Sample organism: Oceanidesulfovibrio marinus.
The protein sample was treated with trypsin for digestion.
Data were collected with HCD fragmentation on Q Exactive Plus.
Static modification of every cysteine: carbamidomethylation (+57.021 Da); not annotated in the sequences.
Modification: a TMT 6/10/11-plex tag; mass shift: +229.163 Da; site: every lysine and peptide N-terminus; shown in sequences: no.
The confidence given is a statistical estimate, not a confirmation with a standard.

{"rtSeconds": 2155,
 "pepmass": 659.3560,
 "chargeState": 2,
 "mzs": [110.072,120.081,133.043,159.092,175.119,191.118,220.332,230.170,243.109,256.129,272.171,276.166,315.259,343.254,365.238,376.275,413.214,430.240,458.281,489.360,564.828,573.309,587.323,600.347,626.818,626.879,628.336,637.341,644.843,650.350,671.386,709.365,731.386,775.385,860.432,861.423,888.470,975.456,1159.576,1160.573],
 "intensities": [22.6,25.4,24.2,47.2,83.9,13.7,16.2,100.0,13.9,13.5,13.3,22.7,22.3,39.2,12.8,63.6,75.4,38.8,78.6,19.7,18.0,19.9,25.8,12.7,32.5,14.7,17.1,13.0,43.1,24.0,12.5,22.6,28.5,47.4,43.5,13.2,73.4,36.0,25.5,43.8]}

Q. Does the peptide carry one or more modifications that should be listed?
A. No, none.

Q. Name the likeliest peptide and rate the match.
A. LDEMGLPGTR
Conf.: high
Other contenders: none in contention

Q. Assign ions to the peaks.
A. 175.119 -> y1+, 230.170 -> cleaved tag, 256.129 -> internal PGT, 276.166 -> y2+, 315.259 -> a1+, 343.254 -> b1+, 413.214 -> y4-NH3+, 430.240 -> y4+, 458.281 -> b2+, 587.323 -> b3+, 600.347 -> y6+, 650.350 -> precursor-H2O++, 731.386 -> y7+, 775.385 -> b5+, 860.432 -> y8+, 888.470 -> b6+, 975.456 -> y9+